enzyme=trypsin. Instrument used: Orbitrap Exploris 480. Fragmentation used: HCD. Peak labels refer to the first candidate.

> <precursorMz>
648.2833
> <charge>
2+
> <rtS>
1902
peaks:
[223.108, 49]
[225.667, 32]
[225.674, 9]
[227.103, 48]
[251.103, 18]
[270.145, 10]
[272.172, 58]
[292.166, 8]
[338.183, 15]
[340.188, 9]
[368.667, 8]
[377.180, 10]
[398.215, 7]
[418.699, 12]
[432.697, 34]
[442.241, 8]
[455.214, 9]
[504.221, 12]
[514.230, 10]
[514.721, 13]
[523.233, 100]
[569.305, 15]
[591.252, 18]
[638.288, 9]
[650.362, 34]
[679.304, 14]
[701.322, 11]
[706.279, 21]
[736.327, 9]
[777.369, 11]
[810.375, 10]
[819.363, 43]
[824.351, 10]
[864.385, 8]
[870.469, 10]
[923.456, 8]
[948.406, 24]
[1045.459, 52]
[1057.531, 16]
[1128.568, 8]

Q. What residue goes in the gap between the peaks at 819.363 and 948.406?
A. The difference is 129.043, which corresponds to glutamate (E), residue mass 129.043.

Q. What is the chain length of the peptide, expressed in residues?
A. The peptide has 11 residues.

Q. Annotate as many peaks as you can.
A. 504.221 = y4 | 591.252 = y5 | 706.279 = y6 | 819.363 = y7 | 948.406 = y8 | 1045.459 = y9 | 523.233 = y9++ | 251.103 = b2 | 514.230 = y9-H2O++ | 514.721 = y9-NH3++ | 223.108 = a2 | 227.103 = internal-PE | 340.188 = internal-PEL | 455.214 = internal-PELD | 679.304 = internal-PELDSH

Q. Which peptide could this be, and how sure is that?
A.
1) YSPELDSHGQY - near certain

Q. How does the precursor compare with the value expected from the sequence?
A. By calculation the m/z is 648.2806, which means an error of +4.2 ppm.

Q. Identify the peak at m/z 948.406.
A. Ion: y8. m/z: 948.406. Corresponds to the last 8 residues (ELDSHGQY), charge 1+.

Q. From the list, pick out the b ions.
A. b2.